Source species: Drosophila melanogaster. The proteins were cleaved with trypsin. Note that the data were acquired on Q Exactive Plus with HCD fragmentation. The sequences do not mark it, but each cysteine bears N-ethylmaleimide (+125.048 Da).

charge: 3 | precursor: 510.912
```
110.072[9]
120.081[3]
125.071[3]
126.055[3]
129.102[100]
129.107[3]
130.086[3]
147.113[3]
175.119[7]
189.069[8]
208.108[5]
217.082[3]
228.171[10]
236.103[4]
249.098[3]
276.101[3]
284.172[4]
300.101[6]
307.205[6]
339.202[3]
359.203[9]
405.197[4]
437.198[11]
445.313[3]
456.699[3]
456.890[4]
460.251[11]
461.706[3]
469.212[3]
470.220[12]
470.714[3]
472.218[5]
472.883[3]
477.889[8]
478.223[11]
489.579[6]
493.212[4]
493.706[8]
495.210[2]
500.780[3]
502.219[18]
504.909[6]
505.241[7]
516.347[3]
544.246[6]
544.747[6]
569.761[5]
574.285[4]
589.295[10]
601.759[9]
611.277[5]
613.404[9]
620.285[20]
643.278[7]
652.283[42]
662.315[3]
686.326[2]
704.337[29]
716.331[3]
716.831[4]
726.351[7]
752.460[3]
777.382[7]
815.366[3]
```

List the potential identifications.
  VKTDVDM[Oxidation]HETPSR [0.99]

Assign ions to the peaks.
y_11++ 652.283
y_11-CH4SO++ 620.285
y_4 460.251
y_12+++ iso1 478.223
y_7++ 437.198
b_2 228.171
y_5 589.295
y_10++ 601.759
imm(H) 110.072
y_3 359.203
y_12+++ 477.889
y_11-H2O++ 643.278
y_6 726.351
y_1 175.119
p-NH3+++ 505.241
p-H2O+++ 504.909
p-CH4SO+++ 489.579
y_9++ 544.246
y_9++ iso1 544.747
y_10-CH4SO++ 569.761
y_12++ iso1 716.831
y_7-CH4SO++ 405.197
y_12++ 716.331